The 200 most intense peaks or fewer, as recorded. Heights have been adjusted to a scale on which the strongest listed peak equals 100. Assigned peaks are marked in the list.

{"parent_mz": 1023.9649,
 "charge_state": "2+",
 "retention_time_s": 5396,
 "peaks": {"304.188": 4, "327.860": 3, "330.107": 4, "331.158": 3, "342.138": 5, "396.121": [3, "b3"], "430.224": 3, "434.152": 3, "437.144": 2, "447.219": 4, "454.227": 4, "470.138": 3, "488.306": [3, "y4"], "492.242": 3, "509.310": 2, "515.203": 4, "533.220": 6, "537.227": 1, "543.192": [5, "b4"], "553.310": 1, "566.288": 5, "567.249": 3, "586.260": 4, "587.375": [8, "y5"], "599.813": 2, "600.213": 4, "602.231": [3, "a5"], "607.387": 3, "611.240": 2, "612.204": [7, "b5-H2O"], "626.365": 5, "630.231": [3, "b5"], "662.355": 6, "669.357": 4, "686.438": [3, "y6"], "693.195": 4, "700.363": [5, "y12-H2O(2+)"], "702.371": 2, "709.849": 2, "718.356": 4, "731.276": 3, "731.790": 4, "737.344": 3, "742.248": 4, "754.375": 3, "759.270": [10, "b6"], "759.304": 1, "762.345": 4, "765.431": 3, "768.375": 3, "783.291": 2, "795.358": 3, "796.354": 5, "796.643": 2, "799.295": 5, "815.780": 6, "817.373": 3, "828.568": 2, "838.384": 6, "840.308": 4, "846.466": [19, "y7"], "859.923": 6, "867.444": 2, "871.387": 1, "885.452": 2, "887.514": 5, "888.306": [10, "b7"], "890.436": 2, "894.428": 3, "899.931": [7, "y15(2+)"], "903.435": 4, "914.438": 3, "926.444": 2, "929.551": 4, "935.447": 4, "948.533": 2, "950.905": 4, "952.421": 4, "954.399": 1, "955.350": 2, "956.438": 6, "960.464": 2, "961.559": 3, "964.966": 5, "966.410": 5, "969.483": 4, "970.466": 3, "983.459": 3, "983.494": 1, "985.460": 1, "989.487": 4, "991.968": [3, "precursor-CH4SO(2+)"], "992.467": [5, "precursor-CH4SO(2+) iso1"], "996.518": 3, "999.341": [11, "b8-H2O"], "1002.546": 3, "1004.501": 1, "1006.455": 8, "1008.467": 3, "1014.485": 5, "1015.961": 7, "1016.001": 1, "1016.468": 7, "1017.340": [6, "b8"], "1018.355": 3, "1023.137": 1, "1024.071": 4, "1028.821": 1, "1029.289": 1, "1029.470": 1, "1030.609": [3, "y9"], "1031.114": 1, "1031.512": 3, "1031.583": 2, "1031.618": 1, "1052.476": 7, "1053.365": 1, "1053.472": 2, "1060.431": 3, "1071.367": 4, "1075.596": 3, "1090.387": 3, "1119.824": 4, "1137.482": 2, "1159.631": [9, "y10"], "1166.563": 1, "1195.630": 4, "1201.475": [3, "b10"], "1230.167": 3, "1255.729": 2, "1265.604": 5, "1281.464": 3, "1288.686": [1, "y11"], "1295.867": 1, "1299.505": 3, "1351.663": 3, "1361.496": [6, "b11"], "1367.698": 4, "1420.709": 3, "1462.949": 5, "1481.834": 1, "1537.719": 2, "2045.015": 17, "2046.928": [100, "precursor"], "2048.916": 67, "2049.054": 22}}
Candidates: {"TM[+15.9949]M[+15.9949]FSEEEALC[+57.0215]VVDLLK": "confident, 99%"}
Modified residues: oxidation on M2, oxidation on M3 and carbamidomethylation on C11
Intensity explained: 32%
Bonds covered: 11 of 16
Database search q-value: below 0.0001
Source protein: Kinectin 1 (KTN1, A0AAA9SFW6)
Precursor neutral mass: 2045.915 Da

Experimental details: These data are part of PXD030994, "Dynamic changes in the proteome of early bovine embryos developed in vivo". This sample is of Bos taurus origin. Sample conditions: strain: Holstein (donor dams); material: pooled embryos; setting: developed in vivo; time: 8-12 cell stage. enzyme=trypsin. For these measurements the instrument was timsTOF Pro.